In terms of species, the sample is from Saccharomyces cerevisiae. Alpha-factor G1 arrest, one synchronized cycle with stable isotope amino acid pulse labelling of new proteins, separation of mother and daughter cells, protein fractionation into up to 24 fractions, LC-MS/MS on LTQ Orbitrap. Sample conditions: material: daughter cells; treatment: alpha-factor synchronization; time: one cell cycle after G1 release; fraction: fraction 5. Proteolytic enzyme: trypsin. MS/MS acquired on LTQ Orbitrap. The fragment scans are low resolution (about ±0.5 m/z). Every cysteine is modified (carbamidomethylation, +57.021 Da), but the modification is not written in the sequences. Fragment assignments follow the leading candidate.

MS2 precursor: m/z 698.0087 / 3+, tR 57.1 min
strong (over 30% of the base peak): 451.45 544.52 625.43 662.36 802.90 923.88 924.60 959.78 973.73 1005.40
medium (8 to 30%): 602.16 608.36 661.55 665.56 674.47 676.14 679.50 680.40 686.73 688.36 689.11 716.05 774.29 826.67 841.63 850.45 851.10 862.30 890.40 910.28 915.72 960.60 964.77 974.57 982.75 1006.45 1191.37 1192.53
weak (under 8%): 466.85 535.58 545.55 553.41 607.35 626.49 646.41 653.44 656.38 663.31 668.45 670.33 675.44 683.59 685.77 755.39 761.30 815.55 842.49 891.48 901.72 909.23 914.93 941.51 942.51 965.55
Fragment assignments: 973.73 b(17)(2+), 544.52 y(10)(2+), 1005.40 b(8), 923.88 b(16)(2+), 662.36 b(5), 451.45 y(8)(2+), 716.05 y(13)(2+), 1006.45 b(8) isotope, 602.16 y(11)(2+), 674.47 y(6), 1191.37 b(10), 850.45 b(15)(2+), 890.40 b(7), 841.63 b(15)-H2O(2+), 1192.53 b(10) isotope, 663.31 b(5) isotope, 656.38 y(6)-H2O, 761.30 b(6), 675.44 y(6) isotope, 901.72 y(8), 891.48 b(7) isotope
Likeliest peptide: FRENDVEDGEARPPSFVK
Match probability: 99%
Modified residues: none; Elemental formula: C91H138N26O31; Monoisotopic mass: 2091.0021 Da; From protein: Transcription factor IIIB 70 kDa subunit (BRF1, P29056); Residues: 275-292; Taxon: Saccharomyces cerevisiae; Observed mass: 2091.004 Da